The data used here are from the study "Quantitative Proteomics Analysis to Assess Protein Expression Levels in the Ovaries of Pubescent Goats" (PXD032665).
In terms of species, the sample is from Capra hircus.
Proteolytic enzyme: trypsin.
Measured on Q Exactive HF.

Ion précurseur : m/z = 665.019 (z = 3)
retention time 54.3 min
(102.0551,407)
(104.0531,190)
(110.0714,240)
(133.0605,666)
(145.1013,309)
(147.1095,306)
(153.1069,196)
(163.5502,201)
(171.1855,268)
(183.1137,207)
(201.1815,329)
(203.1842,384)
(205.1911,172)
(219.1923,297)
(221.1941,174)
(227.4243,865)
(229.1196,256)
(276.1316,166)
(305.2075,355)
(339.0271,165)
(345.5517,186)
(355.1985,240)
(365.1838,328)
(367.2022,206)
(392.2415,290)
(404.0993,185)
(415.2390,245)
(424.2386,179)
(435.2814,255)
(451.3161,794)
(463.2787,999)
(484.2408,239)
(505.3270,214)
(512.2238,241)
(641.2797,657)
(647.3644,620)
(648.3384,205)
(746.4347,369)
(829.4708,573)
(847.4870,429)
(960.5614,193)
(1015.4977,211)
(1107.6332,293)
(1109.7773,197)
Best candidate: (itraq8)-SAPSVTLFPPSTEELN
Confidence: 99%
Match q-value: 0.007
Cleavage: one end was not made by the enzyme
Fragment assignments:
mz,ion
102.0551,imm E
133.0605,y1
229.1196,y2-NH3
355.1985,int APSV
392.2415,b1
435.2814,a2
463.2787,b2
641.2797,int PPSTEE
647.3644,b4
746.4347,b5
829.4708,b6-H2O
847.4870,b6
960.5614,b7
1107.6332,b8